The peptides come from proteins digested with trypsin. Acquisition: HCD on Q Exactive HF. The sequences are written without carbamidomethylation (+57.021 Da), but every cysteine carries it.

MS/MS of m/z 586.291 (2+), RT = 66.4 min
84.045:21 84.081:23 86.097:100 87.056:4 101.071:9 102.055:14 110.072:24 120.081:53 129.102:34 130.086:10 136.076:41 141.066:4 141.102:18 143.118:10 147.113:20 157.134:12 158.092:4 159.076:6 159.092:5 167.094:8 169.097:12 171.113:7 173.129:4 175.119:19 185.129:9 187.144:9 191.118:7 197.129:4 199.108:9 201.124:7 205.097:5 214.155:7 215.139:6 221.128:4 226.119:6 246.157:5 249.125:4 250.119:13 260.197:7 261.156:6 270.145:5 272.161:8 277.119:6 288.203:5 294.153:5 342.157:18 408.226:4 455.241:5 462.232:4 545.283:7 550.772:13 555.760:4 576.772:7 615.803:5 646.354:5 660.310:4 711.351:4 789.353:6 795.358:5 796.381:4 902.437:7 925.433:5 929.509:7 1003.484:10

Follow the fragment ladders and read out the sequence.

The neutral mass is 1170.567 Da for the 2+ precursor at m/z 586.291.

y ladder from the C-terminus, baseline water + proton = 19.018:
y1 147.113: +128.095 = K
y2 261.156: +114.043 = N
y3 408.226: +147.070 = F
y4 545.283: +137.057 = H
y5 660.310: +115.027 = D
y6 789.353: +129.043 = E
y7 902.437: +113.084 = L/I
y8 1003.484: +101.047 = T
What is left from the last y ion to MH+: 168.09 = possibly A + P (order not shown)

b series (read from the N-terminus; start 1.007, a proton):
b2 169.097: +168.090 = possibly A + P (order not shown)
b3 270.145: +101.048 = T

These singly charged ions give only part of the sequence: {168.090}TLEDHFNK. Any L could be I.

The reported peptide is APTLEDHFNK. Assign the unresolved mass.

168.090: AP, 168.090 by calculation
Total: 1170.567 Da calculated, 1170.567 Da from the precursor.

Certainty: near certain, 99%
Peak annotations: {"E-H2O immonium": 84.05, "K-NH3 immonium": 84.08, "L/I immonium": 86.10, "N immonium": 87.06, "E immonium": 102.06, "H immonium": 110.07, "F immonium": 120.08, "y1-H2O": 129.10, "y1-NH3": 130.09, "a2": 141.10, "y1": 147.11, "b2": 169.10, "internal PT-CO": 171.11, "internal TL-CO": 187.14, "internal TL-H2O": 197.13, "internal PT": 199.11, "internal TL": 215.14, "y2": 261.16, "b3": 270.15, "y3": 408.23, "y4": 545.28, "y9^2+": 550.77, "y5": 660.31, "y6": 789.35, "y7": 902.44, "y8": 1003.48}